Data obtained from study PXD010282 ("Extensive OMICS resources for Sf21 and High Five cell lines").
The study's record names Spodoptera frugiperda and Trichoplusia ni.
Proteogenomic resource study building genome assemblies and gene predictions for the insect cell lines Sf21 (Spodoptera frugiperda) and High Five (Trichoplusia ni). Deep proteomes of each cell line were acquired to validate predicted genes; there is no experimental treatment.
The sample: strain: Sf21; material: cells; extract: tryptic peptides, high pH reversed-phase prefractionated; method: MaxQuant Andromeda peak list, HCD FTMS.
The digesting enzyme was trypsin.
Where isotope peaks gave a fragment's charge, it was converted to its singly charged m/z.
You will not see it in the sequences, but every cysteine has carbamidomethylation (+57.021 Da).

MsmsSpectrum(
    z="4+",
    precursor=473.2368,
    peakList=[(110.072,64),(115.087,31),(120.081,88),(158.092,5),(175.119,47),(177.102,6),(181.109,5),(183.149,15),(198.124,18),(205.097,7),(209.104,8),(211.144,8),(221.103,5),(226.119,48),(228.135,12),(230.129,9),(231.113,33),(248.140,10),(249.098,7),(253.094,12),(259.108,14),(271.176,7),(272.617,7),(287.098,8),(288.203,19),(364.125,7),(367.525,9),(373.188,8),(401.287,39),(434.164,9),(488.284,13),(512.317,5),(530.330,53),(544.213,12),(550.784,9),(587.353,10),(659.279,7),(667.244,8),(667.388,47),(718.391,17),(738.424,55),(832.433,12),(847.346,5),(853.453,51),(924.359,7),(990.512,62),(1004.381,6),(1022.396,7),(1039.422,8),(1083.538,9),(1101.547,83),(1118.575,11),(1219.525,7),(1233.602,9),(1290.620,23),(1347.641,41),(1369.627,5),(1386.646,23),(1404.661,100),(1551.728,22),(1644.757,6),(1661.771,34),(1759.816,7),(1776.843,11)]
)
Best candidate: LPQFGGGDQHDAHELLR
Confidence in the match: confident
Modified residues: none
Molecular formula: C82H124N26O26
Theoretical neutral mass: 1888.9180 Da
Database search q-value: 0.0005
Precursor neutral mass: 1888.918 Da
Fragment assignments:
110.07 → immonium H
120.08 → immonium F
158.09 → y1-NH3
175.12 → y1
177.10 → internal FG-CO
181.11 → internal AH-CO
183.15 → a2
198.12 → internal PQ-CO
205.10 → internal FG
209.10 → internal AH
211.14 → b2
226.12 → internal PQ
253.09 → internal HD
271.18 → y2-NH3
287.10 → internal GGGD
288.20 → y2
373.19 → internal PQF
401.29 → y3
512.32 → y4-H2O
530.33 → y4
550.78 → y9-H2O++
667.39 → y5
738.42 → y6
853.45 → y7
990.51 → y8
1101.55 → y9-NH3
1118.58 → y9
1233.60 → y10
1290.62 → y11
1347.64 → y12
1386.65 → y13-H2O
1404.66 → y13
1551.73 → y14
1661.77 → y15-H2O
1759.82 → y16-NH3
1776.84 → y16